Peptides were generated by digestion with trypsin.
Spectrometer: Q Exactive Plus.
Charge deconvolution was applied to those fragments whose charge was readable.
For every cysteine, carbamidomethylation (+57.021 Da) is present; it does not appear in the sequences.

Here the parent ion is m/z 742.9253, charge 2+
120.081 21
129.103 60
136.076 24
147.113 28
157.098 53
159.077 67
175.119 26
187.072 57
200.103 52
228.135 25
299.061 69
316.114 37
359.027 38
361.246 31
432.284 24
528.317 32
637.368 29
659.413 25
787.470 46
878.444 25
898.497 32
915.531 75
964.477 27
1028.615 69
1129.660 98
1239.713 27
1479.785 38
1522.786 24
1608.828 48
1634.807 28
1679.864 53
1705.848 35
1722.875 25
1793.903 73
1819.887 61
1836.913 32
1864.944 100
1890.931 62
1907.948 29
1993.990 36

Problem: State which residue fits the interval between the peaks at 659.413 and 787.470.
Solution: A difference of 128.057 is observed; it matches glutamine (Q), residue mass 128.059.

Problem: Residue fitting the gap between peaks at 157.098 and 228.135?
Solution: Delta = 71.037; match: alanine (A) (residue mass 71.037).

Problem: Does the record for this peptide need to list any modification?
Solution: No, none.

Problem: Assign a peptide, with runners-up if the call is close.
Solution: GVAQTLQQNLATLK
Estimated confidence: 0.99

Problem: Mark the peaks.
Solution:
ion	m/z
y1	147.113
y3	361.246
y4	432.284
y6	659.413
y7	787.470
y8	915.531
y9	1028.615
y10	1129.660
b2	157.098
b3	228.135
y8-NH3	898.497
y11-H2O	1239.713
a2	129.103

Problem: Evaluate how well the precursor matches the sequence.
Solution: m/z (calc) = 742.9252; error = +0.1 ppm.

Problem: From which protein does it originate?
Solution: Ribosomal RNA small subunit methyltransferase D (rsmD, A0AB37VH79), residues 86 to 99 (not unique: other genes encoding it, 1).

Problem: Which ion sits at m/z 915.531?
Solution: Ion: y8. m/z: 915.531. Corresponds to the last 8 residues (QQNLATLK), charge 1+.